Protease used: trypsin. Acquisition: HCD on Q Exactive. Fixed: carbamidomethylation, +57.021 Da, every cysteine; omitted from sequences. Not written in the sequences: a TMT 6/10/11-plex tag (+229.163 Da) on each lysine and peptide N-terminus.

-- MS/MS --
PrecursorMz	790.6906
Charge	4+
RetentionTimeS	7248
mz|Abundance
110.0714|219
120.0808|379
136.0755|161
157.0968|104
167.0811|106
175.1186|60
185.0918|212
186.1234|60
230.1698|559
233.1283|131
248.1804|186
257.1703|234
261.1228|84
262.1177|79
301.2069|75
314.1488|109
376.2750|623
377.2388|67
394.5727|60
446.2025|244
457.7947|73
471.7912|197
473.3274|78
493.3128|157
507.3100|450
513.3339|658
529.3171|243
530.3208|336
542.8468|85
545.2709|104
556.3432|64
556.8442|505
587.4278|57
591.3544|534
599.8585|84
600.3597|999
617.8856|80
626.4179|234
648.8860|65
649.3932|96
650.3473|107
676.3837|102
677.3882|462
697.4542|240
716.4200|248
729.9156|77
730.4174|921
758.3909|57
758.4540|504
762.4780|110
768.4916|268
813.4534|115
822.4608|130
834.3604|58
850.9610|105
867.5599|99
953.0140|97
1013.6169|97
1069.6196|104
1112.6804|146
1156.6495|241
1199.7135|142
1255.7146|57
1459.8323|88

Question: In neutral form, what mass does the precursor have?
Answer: The value is 3158.733 Da, the product of (m/z − 1.00728) and 4.

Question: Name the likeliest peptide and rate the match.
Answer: KGGPGSAVSPYPSFNVSSDVAALHK
Confidence in the match: 0.99
Lower-ranked matches: n/a

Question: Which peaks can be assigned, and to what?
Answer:
110.0714  immonium H
120.0808  immonium F
136.0755  immonium Y
157.0968  internal SP-28
167.0811  internal SP-18
185.0918  internal SP
230.1698  cleaved tag
233.1283  internal PY-28
257.1703  y2^2+
261.1228  internal PY
262.1177  internal FN
376.2750  y1
446.2025  internal PSFN
471.7912  b6^2+
507.3100  b7^2+
513.3339  y2
545.2709  internal PSFNV
556.8442  b8^2+
587.4278  b1
591.3544  b9-18^2+
600.3597  b9^2+
626.4179  y3
648.8860  b10^2+
649.3932  b10^2+ isotope
676.3837  y11-18^2+
697.4542  y4
730.4174  b11^2+
768.4916  y5
813.4534  b13-18^2+
822.4608  b13^2+
850.9610  y14^2+
867.5599  y6
953.0140  b15^2+
1013.6169  b7
1069.6196  y8
1112.6804  b8
1156.6495  y9
1199.7135  b9
1255.7146  y10
1459.8323  b11

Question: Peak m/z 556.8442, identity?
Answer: At m/z 556.8442: b8^2+, corresponding to the first 8 residues (KGGPGSAV), charge 2+.

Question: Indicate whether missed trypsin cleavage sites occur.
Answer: The sequence shows 1: after K1.